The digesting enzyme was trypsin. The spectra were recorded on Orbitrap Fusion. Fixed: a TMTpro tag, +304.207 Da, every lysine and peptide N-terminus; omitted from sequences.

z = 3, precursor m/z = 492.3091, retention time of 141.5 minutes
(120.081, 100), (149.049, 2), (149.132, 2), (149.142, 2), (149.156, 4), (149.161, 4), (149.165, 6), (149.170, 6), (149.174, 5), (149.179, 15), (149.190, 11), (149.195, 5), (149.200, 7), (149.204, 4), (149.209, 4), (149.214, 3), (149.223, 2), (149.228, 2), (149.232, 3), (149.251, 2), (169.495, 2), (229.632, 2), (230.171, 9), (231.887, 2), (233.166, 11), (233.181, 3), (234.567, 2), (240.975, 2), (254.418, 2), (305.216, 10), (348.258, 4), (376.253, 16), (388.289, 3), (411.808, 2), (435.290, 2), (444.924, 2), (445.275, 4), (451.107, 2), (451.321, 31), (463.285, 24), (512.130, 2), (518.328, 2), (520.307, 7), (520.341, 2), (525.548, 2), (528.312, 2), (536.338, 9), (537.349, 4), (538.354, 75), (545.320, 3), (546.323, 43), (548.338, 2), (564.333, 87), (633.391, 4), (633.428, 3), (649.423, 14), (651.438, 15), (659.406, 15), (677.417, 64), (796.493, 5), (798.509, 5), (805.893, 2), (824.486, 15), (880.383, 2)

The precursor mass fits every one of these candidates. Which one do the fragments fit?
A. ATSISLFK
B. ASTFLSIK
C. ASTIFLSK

Option C: ASTIFLSK.

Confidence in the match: confident
Fragment annotation:
mz,ion
120.081,imm(F)
564.333,b3
538.354,y2
677.417,b4
546.323,b3-H2O
451.321,y1
463.285,b2
376.253,b1
659.406,b4-H2O
651.438,y3
824.486,b5
649.423,a4
305.216,cleaved tag
536.338,a3
796.493,a5
798.509,y4
445.275,b2-H2O
348.258,a1
633.428,y3-H2O
520.341,y2-H2O
435.290,a2